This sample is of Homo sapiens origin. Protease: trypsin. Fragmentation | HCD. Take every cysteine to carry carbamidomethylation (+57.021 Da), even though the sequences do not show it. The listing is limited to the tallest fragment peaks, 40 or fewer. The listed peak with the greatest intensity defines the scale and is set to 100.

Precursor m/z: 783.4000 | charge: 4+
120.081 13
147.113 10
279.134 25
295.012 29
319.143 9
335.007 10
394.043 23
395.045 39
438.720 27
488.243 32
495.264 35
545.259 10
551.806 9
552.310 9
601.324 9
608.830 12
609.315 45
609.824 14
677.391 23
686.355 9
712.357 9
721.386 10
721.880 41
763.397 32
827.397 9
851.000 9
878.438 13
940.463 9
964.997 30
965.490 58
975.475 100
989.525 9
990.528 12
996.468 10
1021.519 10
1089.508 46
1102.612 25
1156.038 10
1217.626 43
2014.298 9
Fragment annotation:
975.475: y9
1089.508: y10
609.315: b11++
1217.626: b11
721.880: b14++
495.264: b9++
488.243: y9++
763.397: y7
964.997: b19++
438.720: b8++
1102.612: b10
878.438: y8
545.259: y10++
1021.519: b20++
686.355: b13++
989.525: b9
552.310: b10++ isotope
551.806: b10++
Possible sequences:
1. HRPGAQ(+0.98)EVLIDPGALTTNGINPDTSTEIGR	0.90
Calculated monoisotopic mass: 3129.5691 Da; Error: +0.6 ppm; Bond coverage: 11 of 29; Species: Homo sapiens; Precursor neutral mass: 3129.571 Da; Residues the ladder does not order: H1-V8, P12-G13, L15-G19, T24-R30